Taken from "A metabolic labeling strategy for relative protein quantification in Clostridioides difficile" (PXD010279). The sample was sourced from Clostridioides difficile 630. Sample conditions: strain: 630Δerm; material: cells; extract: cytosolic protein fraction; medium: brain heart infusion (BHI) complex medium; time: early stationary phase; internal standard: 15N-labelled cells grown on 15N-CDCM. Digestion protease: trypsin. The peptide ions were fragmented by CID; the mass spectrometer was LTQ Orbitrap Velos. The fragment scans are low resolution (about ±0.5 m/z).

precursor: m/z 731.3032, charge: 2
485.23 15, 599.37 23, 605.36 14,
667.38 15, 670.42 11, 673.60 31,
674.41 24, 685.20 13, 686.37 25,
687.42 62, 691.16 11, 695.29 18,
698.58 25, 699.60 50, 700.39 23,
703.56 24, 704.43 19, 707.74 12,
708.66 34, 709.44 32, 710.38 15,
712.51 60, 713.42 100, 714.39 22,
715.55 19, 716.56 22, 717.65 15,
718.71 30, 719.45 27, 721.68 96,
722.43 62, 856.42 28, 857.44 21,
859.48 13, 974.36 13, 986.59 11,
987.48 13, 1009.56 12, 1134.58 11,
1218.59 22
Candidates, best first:
* NEDEDM[Oxidation]LNFYR - 99%
Modified residues: oxidation on M6 | Formula: C61H88N16O24S | Mass error: +2.8 ppm | Share of listed intensity explained: 13% | Bond coverage: 6 of 10 | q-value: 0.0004 | From protein: Alpha-amylase (CD630_08860, Q18A77) | Taxon: Clostridioides difficile | Observed mass: 1460.592 Da
What each peak is: y3 485.23, y4 599.37, y5 712.51, y6 859.48, y7 974.36, y9 1218.59